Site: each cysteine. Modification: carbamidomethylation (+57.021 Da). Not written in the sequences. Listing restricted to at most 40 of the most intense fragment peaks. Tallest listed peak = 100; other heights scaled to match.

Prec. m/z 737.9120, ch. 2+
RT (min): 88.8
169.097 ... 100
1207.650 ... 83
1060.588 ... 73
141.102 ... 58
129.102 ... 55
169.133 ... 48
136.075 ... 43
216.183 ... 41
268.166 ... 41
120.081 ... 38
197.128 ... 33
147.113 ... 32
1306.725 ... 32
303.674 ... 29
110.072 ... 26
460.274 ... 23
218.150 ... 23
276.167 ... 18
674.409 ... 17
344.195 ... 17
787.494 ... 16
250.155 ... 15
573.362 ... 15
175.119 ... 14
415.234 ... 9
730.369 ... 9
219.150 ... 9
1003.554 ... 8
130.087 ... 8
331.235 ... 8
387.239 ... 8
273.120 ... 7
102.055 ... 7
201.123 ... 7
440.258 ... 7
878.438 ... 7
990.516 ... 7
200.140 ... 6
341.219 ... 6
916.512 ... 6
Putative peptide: APVFGSELTIELAK
Match probability: 99%
Chemical formula: C68H111N15O21
Precursor mass error: +1.1 ppm
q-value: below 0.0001
Protein: Ribonuclease J (rnj, A0AAX1K353)
Observed mass: 1473.809 Da
Assignments:
ion	m/z
immonium E	102.055
immonium F	120.081
y1-H2O	129.102
y1-NH3	130.087
a2	141.102
y1	147.113
b2	169.097
int PV-CO	169.133
int PV	197.128
y2-H2O	200.140
y2-NH3	201.123
y2	218.150
b3-H2O	250.155
b3	268.166
y3	331.235
int PVF	344.195
a4	387.239
b4	415.234
y4	460.274
y5	573.362
y6	674.409
y7	787.494
y10	1060.588
y11	1207.650
y12	1306.725

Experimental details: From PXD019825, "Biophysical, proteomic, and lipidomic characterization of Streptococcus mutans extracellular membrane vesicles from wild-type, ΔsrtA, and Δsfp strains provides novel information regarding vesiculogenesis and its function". The sample was prepared from Streptococcus mutans serotype C. Enzyme used for proteolysis: trypsin. Instrument of acquisition: Q Exactive HF.